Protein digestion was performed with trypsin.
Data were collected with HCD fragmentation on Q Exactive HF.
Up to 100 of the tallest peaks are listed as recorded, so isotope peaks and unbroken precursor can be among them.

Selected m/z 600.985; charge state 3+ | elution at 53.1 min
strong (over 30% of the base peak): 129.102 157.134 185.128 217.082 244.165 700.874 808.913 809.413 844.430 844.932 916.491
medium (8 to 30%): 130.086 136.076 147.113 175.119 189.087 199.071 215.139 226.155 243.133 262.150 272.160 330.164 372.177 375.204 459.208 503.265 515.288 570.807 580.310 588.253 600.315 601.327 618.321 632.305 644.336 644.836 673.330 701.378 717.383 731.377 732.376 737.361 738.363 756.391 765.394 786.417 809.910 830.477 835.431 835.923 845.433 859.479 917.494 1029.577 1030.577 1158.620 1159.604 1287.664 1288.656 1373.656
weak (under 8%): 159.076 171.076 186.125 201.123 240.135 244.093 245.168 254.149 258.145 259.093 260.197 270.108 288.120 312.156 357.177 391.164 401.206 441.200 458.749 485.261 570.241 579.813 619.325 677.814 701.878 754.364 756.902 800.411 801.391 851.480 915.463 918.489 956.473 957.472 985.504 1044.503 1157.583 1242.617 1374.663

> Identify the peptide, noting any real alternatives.
* LASELEELGKVEQMPK: 99%

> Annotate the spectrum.
129.102 (y1-H2O), 130.086 (y1-NH3), 147.113 (y1), 157.134 (a2), 159.076 (int(AS)), 185.128 (b2), 186.125 (int(GK)), 189.087 (int(SE-CO)), 199.071 (int(SE-H2O)), 215.139 (int(EL-CO)), 217.082 (int(SE)), 226.155 (y2-H2O), 243.133 (int(EL)), 244.165 (y2), 245.168 (y2 13C), 254.149 (b3-H2O), 259.093 (int(EE)), 270.108 (int(ASE-H2O)), 272.160 (b3), 288.120 (int(ASE)), 312.156 (int(SEL-H2O)), 330.164 (int(SEL)), 357.177 (int(VEQ)), 372.177 (int(ELE)), 375.204 (y3), 401.206 (b4), 458.749 (y8^2), 459.208 (int(SELE)), 485.261 (int(LEEL)), 503.265 (y4), 515.288 (y9^2), 570.807 (y10-H2O^2), 579.813 (y10^2), 632.305 (y5), 644.336 (y11^2), 644.836 (y11^2 13C), 700.874 (y12^2), 701.378 (y12^2 13C), 701.878 (y12^2 13C2), 731.377 (y6), 732.376 (y6 13C), 754.364 (b7-H2O), 756.391 (y13-H2O^2), 765.394 (y13^2), 808.913 (y14^2), 809.413 (y14^2 13C), 809.910 (y14^2 13C2), 835.431 (y15-H2O^2), 844.430 (y15^2), 844.932 (y15^2 13C), 845.433 (y15^2 13C2), 859.479 (y7), 916.491 (y8), 917.494 (y8 13C), 1029.577 (y9), 1030.577 (y9 13C), 1158.620 (y10), 1287.664 (y11)

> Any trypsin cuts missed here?
After K10; 1 in total.